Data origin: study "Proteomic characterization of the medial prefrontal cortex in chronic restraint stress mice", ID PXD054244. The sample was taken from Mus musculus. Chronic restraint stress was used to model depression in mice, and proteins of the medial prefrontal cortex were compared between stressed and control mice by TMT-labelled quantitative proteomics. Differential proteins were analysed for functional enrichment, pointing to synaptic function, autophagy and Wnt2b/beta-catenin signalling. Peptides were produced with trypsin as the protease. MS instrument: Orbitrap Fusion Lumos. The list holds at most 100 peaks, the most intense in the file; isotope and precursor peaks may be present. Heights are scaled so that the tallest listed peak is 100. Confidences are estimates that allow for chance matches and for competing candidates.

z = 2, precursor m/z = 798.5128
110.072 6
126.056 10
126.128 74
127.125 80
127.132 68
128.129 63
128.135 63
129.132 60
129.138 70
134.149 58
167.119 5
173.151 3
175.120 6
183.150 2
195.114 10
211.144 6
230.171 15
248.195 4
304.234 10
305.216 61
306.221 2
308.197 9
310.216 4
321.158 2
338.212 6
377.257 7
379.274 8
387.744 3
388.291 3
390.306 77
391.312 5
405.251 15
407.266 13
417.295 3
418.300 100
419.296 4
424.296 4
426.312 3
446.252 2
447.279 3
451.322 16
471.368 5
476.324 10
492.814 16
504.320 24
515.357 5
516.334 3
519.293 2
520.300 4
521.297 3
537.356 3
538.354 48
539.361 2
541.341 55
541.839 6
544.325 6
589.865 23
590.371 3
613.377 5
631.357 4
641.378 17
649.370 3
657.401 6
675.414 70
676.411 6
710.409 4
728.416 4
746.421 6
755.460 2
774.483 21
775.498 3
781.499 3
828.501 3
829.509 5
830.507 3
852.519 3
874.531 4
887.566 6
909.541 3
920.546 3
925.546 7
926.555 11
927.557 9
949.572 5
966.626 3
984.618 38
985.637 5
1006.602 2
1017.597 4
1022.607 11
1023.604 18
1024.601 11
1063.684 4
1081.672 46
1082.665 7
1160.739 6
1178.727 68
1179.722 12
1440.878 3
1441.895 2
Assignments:
ion	m/z
y1	451.322
y2	538.354
y3	675.414
y4	774.483
y4²⁺	387.744
y5	887.566
y6	984.618
y6²⁺	492.814
y7	1081.672
y7²⁺	541.341
y8	1178.727
y8²⁺	589.865
b1	418.300
b2	515.357
y3-H2O	657.401
a1	390.306
int PP-CO	167.119
int PL-CO	183.150
int PP	195.114
int PL	211.144
int PPL	308.197
int PLV	310.216
int PPPL	405.251
int PPLV	407.266
int PPPLV	504.320
int PPLVH	544.325
int PPLVHS	631.357
int PPPLVH	641.378
H immonium	110.072
whole tag	305.216
reporter ion	126.128
reporter ion	127.125
reporter ion	127.132
reporter ion	128.129
reporter ion	128.135
reporter ion	129.132
reporter ion	129.138
reporter ion	134.149
whole tag iso1	306.221
a1 iso1	391.312
y2 iso1	539.361
y7²⁺ iso1	541.839
y8²⁺ iso1	590.371
y3 iso1	676.411
y8 iso1	1179.722
Peptide call: [+304.2071]-IPPPLVHSK[+304.2071]
Chance of being right: 0.99
PTMs: a TMTpro tag on the N-terminus and a TMTpro tag on K9
Backbone bonds with an ion: 8 of 8
Protein: Creatine kinase U-type, mitochondrial (Ckmt1, P30275)
Position in protein: 409-417
Residues whose order the peaks leave open: none